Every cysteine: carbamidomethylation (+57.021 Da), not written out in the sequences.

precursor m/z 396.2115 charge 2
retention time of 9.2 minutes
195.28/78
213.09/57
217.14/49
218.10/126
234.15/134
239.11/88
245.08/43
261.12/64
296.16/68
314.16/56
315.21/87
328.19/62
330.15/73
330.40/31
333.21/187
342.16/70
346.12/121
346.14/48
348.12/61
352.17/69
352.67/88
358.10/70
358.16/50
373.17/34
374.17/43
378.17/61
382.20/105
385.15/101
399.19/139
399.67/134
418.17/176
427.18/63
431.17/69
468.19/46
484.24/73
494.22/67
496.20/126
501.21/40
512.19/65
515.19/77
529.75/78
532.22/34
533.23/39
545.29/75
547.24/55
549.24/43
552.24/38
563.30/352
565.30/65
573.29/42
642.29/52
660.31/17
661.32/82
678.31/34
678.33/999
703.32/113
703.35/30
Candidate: LDETVSK
Probability: 95%
Calculated mass: 790.4072 Da | Bonds covered: 5 of 6 | Neutral mass: 790.408 Da | Residues whose order the peaks leave open: S6-K7
Fragment ions:
195.28/78 [?]
213.09/57 [?]
217.14/49 [?]
218.10/126 [?]
234.15/134 [y2+]
239.11/88 [?]
245.08/43 [?]
261.12/64 [?]
296.16/68 [?]
314.16/56 [?]
315.21/87 [?]
328.19/62 [?]
330.15/73 [?]
330.40/31 [?]
333.21/187 [y3+]
342.16/70 [?]
346.12/121 [internal DET]
346.14/48 [?]
348.12/61 [?]
352.17/69 [?]
352.67/88 [?]
358.10/70 [?]
358.16/50 [b3+]
373.17/34 [?]
374.17/43 [?]
378.17/61 [?]
382.20/105 [?]
385.15/101 [?]
399.19/139 [?]
399.67/134 [?]
418.17/176 [?]
427.18/63 [?]
431.17/69 [?]
468.19/46 [?]
484.24/73 [?]
494.22/67 [?]
496.20/126 [?]
501.21/40 [?]
512.19/65 [?]
515.19/77 [?]
529.75/78 [?]
532.22/34 [?]
533.23/39 [?]
545.29/75 [?]
547.24/55 [?]
549.24/43 [?]
552.24/38 [?]
563.30/352 [y5+]
565.30/65 [?]
573.29/42 [?]
642.29/52 [?]
660.31/17 [?]
661.32/82 [?]
678.31/34 [?]
678.33/999 [y6+]
703.32/113 [?]
703.35/30 [?]

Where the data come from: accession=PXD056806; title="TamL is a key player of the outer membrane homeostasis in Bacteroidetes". Organism of origin: Flavobacterium johnsoniae. Cleaved with trypsin. Measured on timsTOF Pro.